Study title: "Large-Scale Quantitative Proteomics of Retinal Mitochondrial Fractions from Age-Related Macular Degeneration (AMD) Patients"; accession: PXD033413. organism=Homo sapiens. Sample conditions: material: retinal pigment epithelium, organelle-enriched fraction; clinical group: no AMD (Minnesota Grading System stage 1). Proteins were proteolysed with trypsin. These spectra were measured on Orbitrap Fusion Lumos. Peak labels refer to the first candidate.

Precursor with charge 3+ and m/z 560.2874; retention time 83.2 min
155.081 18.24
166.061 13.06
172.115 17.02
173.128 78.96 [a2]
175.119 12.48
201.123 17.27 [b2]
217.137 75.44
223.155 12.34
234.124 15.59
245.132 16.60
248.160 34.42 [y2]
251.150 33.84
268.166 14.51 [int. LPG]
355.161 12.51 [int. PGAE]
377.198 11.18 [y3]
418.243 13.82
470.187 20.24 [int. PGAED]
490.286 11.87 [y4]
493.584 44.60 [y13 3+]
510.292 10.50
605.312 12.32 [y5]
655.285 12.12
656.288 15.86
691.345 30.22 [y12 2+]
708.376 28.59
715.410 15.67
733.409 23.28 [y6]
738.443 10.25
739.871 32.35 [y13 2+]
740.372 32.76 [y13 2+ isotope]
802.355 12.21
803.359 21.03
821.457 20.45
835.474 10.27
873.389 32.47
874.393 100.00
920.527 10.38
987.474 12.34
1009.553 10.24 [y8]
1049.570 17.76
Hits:
1. SLPGAEDYIKDLETK	99%
Modified residues: none; Molecular formula: C74H119N17O27; Calculated mass: 1677.8461 Da; Error: -3.4 ppm; Explained intensity: 41%; Protein's organism: Homo sapiens; Order not fixed by the main ion series: S1-L2, G4-D7, Y8-I9, T14-K15
Apparently also in the isolation window: LHPGLLEVLGPHLER [z=3] - y1 175.119, b2 251.150, y6 708.376, y7 821.457, y8 920.527, y9 1049.570